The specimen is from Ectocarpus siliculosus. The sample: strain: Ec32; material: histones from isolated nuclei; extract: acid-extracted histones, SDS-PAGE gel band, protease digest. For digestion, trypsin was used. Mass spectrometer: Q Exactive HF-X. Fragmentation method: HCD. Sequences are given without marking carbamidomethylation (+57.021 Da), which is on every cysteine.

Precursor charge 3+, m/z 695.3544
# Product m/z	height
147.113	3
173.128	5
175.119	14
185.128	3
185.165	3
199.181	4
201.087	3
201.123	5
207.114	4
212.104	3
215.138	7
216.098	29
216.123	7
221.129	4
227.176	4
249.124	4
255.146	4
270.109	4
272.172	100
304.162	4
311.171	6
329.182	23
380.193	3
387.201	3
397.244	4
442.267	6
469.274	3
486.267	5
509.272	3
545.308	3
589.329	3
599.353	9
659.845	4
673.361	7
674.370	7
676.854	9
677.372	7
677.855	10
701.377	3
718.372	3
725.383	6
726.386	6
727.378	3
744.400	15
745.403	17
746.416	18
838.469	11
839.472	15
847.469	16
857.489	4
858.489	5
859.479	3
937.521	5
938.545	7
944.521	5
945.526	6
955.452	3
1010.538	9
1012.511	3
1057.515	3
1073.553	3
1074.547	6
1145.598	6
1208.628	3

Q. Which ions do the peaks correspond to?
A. [(175.12, "y1 +R"), (272.17, "y2 +P"), (387.20, "y3 +D"), (486.27, "y4 +V"), (599.35, "y5 +L"), (746.42, "y6 +F"), (847.47, "y7 +T"), (1010.54, "y8 +Y"), (216.10, "b2 +TN"), (329.18, "b3 +L"), (442.27, "b4 +L"), (589.33, "b5 +F"), (718.37, "b6 +E"), (255.15, "y2-NH3"), (311.17, "b3-H2O"), (199.18, "int. LL-CO"), (221.13, "int. TF-CO"), (227.18, "int. LL"), (249.12, "int. TF")]

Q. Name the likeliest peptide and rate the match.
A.
1) TNLLFENNQYTFLVDPR (confidence 0.99)

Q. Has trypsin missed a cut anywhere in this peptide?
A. It has none.

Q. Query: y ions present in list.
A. y1, y2, y3, y4, y5, y6, y7 and y8.